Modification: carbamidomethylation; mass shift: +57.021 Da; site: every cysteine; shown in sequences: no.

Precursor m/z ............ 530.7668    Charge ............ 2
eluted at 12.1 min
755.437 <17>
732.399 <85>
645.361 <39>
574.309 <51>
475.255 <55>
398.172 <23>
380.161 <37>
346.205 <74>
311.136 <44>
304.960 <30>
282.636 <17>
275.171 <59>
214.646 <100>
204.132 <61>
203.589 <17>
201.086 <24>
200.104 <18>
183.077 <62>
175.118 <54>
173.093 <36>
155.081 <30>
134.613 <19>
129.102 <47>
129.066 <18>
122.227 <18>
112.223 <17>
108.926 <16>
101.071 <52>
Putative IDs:
  EAQSAVEAAGK (confidence 99%)
Chemical formula: C43H73N13O18 | Calculated monoisotopic mass: 1059.5197 Da | Precursor error: -0.6 ppm | Cleavages seen: 8 of 10 | Taxon: Mycobacterium tuberculosis | Precursor neutral mass: 1059.519 Da | Order not shown by the fragments: E1-A2, G10-K11
Fragment ions:
m/z 101.07: imm(Q)
m/z 129.07: AG internal
m/z 129.10: y1-H2O
m/z 173.09: a2
m/z 183.08: b2-H2O
m/z 200.10: AQ internal
m/z 201.09: b2
m/z 204.13: y2
m/z 275.17: y3
m/z 311.14: b3-H2O
m/z 346.21: y4
m/z 398.17: b4-H2O
m/z 475.26: y5
m/z 574.31: y6
m/z 645.36: y7
m/z 732.40: y8

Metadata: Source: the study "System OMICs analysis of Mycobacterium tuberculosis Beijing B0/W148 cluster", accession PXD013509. The biological material was derived from Mycobacterium tuberculosis. Sample conditions: material: cells; medium: Middlebrook 7H9 with OADC; extract: whole-cell lysate, in-gel trypsin digest. Protease used: trypsin. Instrument used: Q Exactive.